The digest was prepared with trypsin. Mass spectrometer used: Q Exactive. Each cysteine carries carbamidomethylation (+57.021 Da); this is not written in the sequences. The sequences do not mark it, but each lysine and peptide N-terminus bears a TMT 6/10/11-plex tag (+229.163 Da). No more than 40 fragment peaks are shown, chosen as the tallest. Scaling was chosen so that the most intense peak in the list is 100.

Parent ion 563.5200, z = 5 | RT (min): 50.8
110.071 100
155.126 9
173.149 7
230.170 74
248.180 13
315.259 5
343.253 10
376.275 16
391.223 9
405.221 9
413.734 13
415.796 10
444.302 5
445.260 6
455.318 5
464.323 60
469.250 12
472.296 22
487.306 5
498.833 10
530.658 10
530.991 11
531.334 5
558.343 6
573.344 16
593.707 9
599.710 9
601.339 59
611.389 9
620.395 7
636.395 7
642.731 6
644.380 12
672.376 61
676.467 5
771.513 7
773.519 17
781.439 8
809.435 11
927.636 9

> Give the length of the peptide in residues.
16 residues long.

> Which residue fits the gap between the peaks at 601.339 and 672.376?
The gap equals 71.037 and corresponds to alanine (A), which has a residue mass of 71.037.

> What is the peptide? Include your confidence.
LEEAHQAEKPQS[Phospho]PPKK 0.99

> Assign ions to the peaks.
  110.07 H immonium
  230.17 intact tag
  672.38 b4
  464.32 y4 2+
  601.34 b3
  472.30 b2
  573.34 a3
  376.28 y1
  644.38 a4
  469.25 b6 2+
  809.44 b5
  415.80 y3 2+
  498.83 y5-H3PO4 2+
  343.25 b1
  405.22 b5 2+
  611.39 y7-H3PO4 2+
  927.64 y4
  781.44 y14 3+
  558.34 AEK internal
  315.26 a1
  444.30 a2
  487.31 EK internal
  455.32 KP internal

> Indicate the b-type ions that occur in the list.
b1, b2, b3, b4, b5 and b6.

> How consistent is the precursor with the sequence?
Compared with the calculated m/z (563.5205), the error amounts to -0.8 ppm.

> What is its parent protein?
Protein Jumonji (JARID2, Q92833), residues 444 to 459.

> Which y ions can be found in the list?
y1, y3, y4 and y14.